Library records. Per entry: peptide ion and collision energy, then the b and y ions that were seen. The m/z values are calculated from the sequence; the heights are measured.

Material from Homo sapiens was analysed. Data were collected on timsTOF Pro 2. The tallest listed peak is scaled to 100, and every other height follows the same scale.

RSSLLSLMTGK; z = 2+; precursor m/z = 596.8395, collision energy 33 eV
305.182 100 y3
436.222 95 y4
549.307 73 y5
557.341 74 b5
644.373 92 b6
757.457 99 b7
888.497 68 b8
949.539 57 y9
989.545 38 b9
1046.566 73 b10

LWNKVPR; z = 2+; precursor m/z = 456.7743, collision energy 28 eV
272.172 61 y2
371.240 82 y3
499.335 75 y4
542.309 45 b4
613.378 62 y5
641.377 100 b5
799.457 90 y6

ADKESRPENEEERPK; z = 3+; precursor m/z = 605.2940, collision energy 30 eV
578.765 69 b10²⁺
685.837 70 y11²⁺
750.358 100 y12²⁺
871.919 63 y14²⁺
1127.533 13 y9

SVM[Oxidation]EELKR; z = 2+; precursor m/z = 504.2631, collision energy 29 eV
416.298 39 y3
463.186 69 b4
545.341 83 y4
592.228 100 b5
674.383 78 y5
821.419 54 y6

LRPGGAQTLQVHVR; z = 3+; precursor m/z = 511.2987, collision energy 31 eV
276.666 49 b6²⁺
376.232 40 y6²⁺
391.219 100 b8²⁺
411.246 58 y3
481.288 41 b5
510.315 42 y4
511.791 41 b10²⁺
552.325 33 b6
583.325 57 y11²⁺
638.373 70 y5
680.384 69 b7
751.457 65 y6
781.432 25 b8
852.505 25 y7
894.516 30 b9
1022.574 14 b10
1121.643 44 b11

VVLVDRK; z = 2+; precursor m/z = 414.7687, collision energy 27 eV
312.228 44 b3
418.241 26 y3
517.309 57 y4
630.393 68 y5
729.462 100 y6

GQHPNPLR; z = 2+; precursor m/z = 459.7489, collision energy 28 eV
323.146 35 b3
534.242 77 b5
596.352 100 y5
631.295 33 b6
733.410 53 y6
744.379 49 b7